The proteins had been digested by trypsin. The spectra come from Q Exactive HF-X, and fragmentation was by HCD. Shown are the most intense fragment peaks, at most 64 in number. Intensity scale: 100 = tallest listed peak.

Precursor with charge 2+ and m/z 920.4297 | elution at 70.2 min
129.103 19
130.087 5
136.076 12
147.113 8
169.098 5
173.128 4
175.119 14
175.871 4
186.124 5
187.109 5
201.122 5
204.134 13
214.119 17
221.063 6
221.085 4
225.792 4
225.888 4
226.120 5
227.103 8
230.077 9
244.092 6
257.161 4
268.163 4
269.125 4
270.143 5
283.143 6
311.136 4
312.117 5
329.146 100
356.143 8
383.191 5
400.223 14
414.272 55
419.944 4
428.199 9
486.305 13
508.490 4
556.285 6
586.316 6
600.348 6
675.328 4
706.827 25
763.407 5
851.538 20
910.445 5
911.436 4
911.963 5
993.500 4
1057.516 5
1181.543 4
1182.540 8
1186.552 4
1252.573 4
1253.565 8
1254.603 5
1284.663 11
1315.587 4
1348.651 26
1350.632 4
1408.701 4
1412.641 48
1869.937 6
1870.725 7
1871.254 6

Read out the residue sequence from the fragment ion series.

Precursor record: m/z 920.4297 | charge 2+ | neutral mass 1838.845 Da.

Stepping through the y ions from the C-terminus, beginning from water plus a proton (19.018):
y1 175.119: +156.101 = R
y? 486.305: +311.186 = residues left unassigned
y? 600.348: +114.043 = N
y? 763.407: +163.059 = Y
y? 910.445: +147.038 = M(+15.99)
y? 1057.516: +147.071 = F
y? 1186.552: +129.036 = E
y? 1315.587: +129.035 = E
y? 1412.641: +97.054 = P
Mass difference, last y ion to MH+: 427.21 = residues left unassigned

From a start of one proton (1.007), the b ions read from the N-terminal end:
b2 214.119: +213.112 = possibly G + R, or N + V
b3 329.146: +115.027 = D

From b 329.146, y 1412.641 and the neutral mass: 99.07 = V

These steps get as far as (213.112 Da)DVPEEFM(+15.99)YN(311.186 Da)R, leaving the gaps open.

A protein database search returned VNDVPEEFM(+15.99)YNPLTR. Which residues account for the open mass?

213.112 = VN (calculated 213.111)
311.186 = PLT (calculated 311.185)
Total: 1838.851 Da calculated, 1838.845 Da from the precursor.

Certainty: firm, 99%
Interpreted peaks:
| m/z | ion |
|---|---|
| 175.12 | y1 |
| 486.31 | y4 |
| 600.35 | y5 |
| 763.41 | y6 |
| 910.45 | y7 |
| 1057.52 | y8 |
| 1186.55 | y9 |
| 1315.59 | y10 |
| 1412.64 | y11 |
| 706.83 | y11++ |
| 214.12 | b2 |
| 329.15 | b3 |
| 1348.65 | y11-CH4SO |
| 311.14 | b3-H2O |
| 312.12 | b3-NH3 |
| 186.12 | a2 |
| 911.44 | parent-H2O++ |
| 227.10 | internal PE |
| 230.08 | internal ND |
| 356.14 | internal PEE |
| 136.08 | imm. Y |